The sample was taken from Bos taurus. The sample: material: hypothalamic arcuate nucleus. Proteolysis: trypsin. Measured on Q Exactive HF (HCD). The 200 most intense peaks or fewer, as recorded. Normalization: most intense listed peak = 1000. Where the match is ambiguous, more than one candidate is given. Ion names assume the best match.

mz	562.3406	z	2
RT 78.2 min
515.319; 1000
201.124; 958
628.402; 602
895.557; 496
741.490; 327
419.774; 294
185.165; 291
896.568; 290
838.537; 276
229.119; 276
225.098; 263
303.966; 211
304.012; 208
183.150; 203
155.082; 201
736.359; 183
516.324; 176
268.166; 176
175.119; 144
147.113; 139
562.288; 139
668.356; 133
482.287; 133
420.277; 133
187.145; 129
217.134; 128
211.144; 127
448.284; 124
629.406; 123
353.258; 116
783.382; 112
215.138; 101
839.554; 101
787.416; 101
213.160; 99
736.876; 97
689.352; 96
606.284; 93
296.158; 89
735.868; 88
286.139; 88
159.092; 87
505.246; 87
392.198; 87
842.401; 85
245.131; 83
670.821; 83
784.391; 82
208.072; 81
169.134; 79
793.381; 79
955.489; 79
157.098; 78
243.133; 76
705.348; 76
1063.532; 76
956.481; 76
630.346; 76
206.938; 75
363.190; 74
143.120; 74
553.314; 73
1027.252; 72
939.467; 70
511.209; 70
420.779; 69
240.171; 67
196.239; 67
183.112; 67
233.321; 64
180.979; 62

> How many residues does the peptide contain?
Number of residues: 11.

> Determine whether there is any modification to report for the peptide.
No modifications to list.

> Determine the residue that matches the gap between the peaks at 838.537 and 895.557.
Difference 57.020, in line with glycine (G) (residue mass 57.021).

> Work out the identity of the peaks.
147.113	y1+
515.319	y5+
628.402	y6+
741.490	y7+
838.537	y8+
419.774	y8++
895.557	y9+
448.284	y9++
229.119	b2+
286.139	b3+
201.124	a2+
155.082	GP internal
183.150	PI-CO internal
211.144	PI internal
268.166	LGP internal
420.277	y8++ 13C
420.779	y8++ 13C2
516.324	y5+ 13C
629.406	y6+ 13C
896.568	y9+ 13C

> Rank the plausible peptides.
DLGPILPASIK
Confidence: 99%

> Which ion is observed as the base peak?
That's y5+ at m/z 515.319, in other words the last 5 residues (PASIK), charge 1+.

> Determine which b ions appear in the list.
b2 and b3.

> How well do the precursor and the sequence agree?
By calculation the m/z is 562.3397, which means an error of +1.6 ppm.